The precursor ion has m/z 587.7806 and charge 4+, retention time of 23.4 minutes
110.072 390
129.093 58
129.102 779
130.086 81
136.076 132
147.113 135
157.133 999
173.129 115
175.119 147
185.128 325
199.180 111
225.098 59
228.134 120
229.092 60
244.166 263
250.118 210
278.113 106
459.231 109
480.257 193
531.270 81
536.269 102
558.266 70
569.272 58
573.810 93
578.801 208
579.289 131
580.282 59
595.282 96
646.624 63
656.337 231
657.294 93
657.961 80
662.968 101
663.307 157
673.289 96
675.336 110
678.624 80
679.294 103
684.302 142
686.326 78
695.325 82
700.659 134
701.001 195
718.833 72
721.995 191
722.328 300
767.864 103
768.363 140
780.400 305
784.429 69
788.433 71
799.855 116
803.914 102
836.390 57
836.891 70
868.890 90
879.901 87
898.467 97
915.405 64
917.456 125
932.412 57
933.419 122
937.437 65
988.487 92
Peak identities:
y1 +R: 175.119
y4 +FAS: 480.257
y5 +D: 595.282
y7 +GK: 780.400
y8 +H: 917.456
y8^2: 459.231
y9 +A: 988.487
y13^2: 799.855
y17^3: 684.302
y18^3 +L: 721.995
b2 +AL: 185.128
y13-CH4SO^2: 767.864
b15-NH3^2: 868.890
a2: 157.133
immonium H: 110.072
immonium Y: 136.076
y18^3 M+1: 722.328
y13-CH4SO^2 M+1: 768.363
Matches: {"ALLNNSHYYHM[Oxidation]AHGKDFASR": "fairly confident"}
Chemical formula: C103H150N32O30S
Monoisotopic mass: 2347.0916 Da
Mass error: +0.7 ppm
Taxon: Homo sapiens

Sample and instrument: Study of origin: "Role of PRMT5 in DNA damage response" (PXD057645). This one is from Homo sapiens. The study examines PRMT5, a symmetric arginine dimethyltransferase, and its interacting nuclear and mitochondrial proteins in human cells, and evaluates arginine methylation of these partners. The sample: treatment: untreated. Enzyme: trypsin. Instrument: Orbitrap Exploris 240 (fragmentation by HCD).